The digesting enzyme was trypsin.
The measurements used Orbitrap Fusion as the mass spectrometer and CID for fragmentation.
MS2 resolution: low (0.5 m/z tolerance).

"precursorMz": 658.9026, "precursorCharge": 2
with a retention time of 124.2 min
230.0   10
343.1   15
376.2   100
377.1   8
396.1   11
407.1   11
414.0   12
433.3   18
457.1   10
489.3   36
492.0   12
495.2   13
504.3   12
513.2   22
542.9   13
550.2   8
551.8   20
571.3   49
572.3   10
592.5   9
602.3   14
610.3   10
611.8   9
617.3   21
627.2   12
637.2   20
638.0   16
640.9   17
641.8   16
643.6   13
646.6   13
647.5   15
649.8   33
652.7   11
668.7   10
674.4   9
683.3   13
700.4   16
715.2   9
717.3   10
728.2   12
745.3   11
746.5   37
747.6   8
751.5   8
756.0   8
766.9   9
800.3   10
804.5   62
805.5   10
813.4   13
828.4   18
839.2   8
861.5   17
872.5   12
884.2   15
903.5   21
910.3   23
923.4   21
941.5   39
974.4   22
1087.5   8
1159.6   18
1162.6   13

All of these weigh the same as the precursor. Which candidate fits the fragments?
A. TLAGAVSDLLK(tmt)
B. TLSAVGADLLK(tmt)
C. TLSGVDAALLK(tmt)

Choice A, TLAGAVSDLLK(tmt). The b and y ions that match come to 14 for A, 8 for B and 7 for C.

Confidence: secure, 99%
Peaks accounted for:
343.1  b4
376.2  y1
377.1  y1 13C
396.1  b5-H2O
489.3  y2
495.2  b6-H2O
513.2  b6
551.8  y9++
602.3  y3
649.8  p-H2O++
715.2  b8
717.3  y4
804.5  y5
805.5  y5 13C
828.4  b9
903.5  y6
923.4  b10-H2O
941.5  b10
974.4  y7